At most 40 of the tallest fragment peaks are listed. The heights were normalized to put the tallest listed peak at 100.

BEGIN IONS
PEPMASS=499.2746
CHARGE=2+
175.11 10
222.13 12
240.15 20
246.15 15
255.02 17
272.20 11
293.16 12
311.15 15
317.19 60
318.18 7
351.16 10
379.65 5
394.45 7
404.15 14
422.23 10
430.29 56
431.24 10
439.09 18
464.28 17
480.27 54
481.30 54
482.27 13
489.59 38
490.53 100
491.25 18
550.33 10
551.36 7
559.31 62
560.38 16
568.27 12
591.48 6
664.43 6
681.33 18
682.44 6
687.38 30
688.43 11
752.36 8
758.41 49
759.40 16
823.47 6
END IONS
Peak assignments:
y1 175.11
b2-H2O 222.13
b2 240.15
y2 246.15
b3-H2O 293.16
b3 311.15
y3 317.19
y7^2 379.65
b4-NH3 422.23
y4 430.29
y4 iso1 431.24
b4 439.09
p-H2O^2 490.53
b5-H2O 550.33
y5 559.31
y5 iso1 560.38
b5 568.27
b6-NH3 664.43
b6 681.33
b6 iso1 682.44
y6 687.38
y6 iso1 688.43
b7 752.36
y7 758.41
y7 iso1 759.40
b8 823.47
Candidate: (pyro)-QKAQEIAAR (confidence 0.99)
Modifications: cyclisation to pyroglutamate on the N-terminus
Monoisotopic mass: 996.5352 Da
Precursor error: -0.6 ppm
Share of listed intensity explained: 68%
Bonds covered: 7 of 8
Order taken from the database: Q1-K2

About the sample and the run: Sample origin: Arabidopsis thaliana. Protein digestion was performed with trypsin. For these measurements the instrument was LTQ Orbitrap Velos. Expect fragment mass errors of up to 0.5 m/z.